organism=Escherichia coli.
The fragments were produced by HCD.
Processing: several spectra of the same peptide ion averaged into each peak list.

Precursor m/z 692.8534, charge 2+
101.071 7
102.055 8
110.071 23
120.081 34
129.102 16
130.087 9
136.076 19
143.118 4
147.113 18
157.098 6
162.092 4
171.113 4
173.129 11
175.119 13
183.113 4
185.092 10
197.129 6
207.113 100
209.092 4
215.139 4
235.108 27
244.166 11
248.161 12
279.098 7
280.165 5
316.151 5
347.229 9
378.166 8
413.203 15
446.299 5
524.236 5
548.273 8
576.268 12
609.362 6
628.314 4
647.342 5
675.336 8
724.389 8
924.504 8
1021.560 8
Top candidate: SFEPSIDYVVTK - 99%
Modifications: none | Molecular formula: C64H97N13O21 | Calculated monoisotopic mass: 1383.6922 Da | Explained intensity: 74% | Bond coverage: 9 of 11
Assignments: imm(E) = 102.055; imm(F) = 120.081; y1-H2O = 129.102; y1-NH3 = 130.087; imm(Y) = 136.076; y1 = 147.113; int(PS-CO) = 157.098; int(PS) = 185.092; a2 = 207.113; b2 = 235.108; y2 = 248.161; int(DY) = 279.098; int(SID) = 316.151; y3 = 347.229; int(DYV) = 378.166; int(PSID) = 413.203; y4 = 446.299; int(PSIDY) = 576.268; y5 = 609.362; int(PSIDYV) = 675.336; y6 = 724.389; y8 = 924.504; y9 = 1021.560